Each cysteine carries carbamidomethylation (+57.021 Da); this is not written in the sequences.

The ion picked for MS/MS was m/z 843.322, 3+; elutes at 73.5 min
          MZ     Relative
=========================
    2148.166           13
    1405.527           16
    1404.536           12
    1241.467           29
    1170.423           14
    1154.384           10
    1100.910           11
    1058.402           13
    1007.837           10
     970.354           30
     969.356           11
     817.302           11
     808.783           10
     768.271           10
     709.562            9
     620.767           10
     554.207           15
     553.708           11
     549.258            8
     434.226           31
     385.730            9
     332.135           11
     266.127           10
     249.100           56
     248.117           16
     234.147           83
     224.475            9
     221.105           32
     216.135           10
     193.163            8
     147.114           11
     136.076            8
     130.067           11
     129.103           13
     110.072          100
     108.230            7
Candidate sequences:
- QHM[Oxidation]ENEMAHYACDCWDAESK (confident, 98%)
Modified residues: oxidation on M3
Chemical formula: C102H146N30O38S4
Calculated mass: 2526.9297 Da
Share of listed intensity explained: 74%
From protein: Glycine--tRNA ligase (GARS1, P41250)
Location: 431-450
Annotation: 147.114 -> y1, 234.147 -> y2, 434.226 -> y4, 549.258 -> y5, 1170.423 -> y9, 1241.467 -> y10, 1404.536 -> y11, 1058.402 -> y17^2+, 266.127 -> b2, 817.302 -> b13^2+, 129.103 -> y1-H2O, 216.135 -> y2-H2O, 248.117 -> b2-H2O, 249.100 -> b2-NH3, 768.271 -> b6-NH3, 969.356 -> b8-H2O, 970.354 -> b8-NH3, 554.207 -> b9-NH3^2+, 808.783 -> b13-NH3^2+, 110.072 -> imm(H), 136.076 -> imm(Y)

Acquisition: Sample source (organism): Homo sapiens. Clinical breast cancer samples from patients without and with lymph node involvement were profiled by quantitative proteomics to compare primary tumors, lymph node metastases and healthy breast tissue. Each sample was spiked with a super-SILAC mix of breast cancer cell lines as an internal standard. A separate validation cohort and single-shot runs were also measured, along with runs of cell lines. Enzyme: trypsin. Acquired with HCD fragmentation.